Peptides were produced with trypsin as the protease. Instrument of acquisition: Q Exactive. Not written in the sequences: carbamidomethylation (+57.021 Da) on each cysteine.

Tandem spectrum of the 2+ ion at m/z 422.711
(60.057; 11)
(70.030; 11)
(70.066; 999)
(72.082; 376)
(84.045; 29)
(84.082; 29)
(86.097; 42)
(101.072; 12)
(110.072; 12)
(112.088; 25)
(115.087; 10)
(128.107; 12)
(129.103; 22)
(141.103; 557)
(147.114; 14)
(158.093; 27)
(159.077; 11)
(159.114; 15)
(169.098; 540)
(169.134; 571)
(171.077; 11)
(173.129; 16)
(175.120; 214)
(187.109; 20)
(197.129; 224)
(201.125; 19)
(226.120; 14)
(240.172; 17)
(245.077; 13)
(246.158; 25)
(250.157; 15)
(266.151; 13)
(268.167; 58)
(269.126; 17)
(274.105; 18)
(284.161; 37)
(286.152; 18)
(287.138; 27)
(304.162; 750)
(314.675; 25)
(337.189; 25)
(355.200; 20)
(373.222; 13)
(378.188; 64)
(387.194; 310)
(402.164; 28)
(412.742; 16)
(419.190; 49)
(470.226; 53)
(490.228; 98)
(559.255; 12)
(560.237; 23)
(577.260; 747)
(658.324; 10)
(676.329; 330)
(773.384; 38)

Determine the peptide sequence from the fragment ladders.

Precursor: m/z 422.711; charge: 2+; neutral mass: 843.407 Da.

y series, reading in from the C-terminus, initial value water plus a proton (19.018):
y1 175.120: +156.102 = R
y2 304.162: +129.042 = E
y3 419.190: +115.028 = D
y4 490.228: +71.038 = A
y5 577.260: +87.032 = S
y6 676.329: +99.069 = V
y7 773.384: +97.055 = P
Step from the last y ion to MH+: 71.03 = A

b series, reading in from the N-terminus, initial value a proton (1.007):
b2 169.098: +168.091 = a gap that could be A + P
b3 268.167: +99.069 = V
b4 355.200: +87.033 = S

The match is APVSADER (calculated mass 843.409 Da).

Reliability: confident
Annotation:
P immonium	70.066
V immonium	72.082
E-H2O immonium	84.045
R-NH3 immonium	112.088
a(2)	141.103
y(1)-NH3	158.093
internal SA	159.077
internal VS-CO	159.114
b(2)	169.098
internal PV-CO	169.134
y(1)	175.120
internal VS	187.109
internal PV	197.129
a(3)	240.172
internal DE	245.077
b(3)-H2O	250.157
internal PVS-H2O	266.151
b(3)	268.167
internal SAD	274.105
internal PVS	284.161
y(2)-H2O	286.152
y(2)-NH3	287.138
y(2)	304.162
b(4)-H2O	337.189
b(4)	355.200
y(7)-H2O++	378.188
y(7)++	387.194
y(3)-NH3	402.164
y(3)	419.190
internal PVSAD	470.226
y(4)	490.228
y(5)-H2O	559.255
y(5)-NH3	560.237
y(5)	577.260
y(6)-H2O	658.324
y(6)	676.329
y(7)	773.384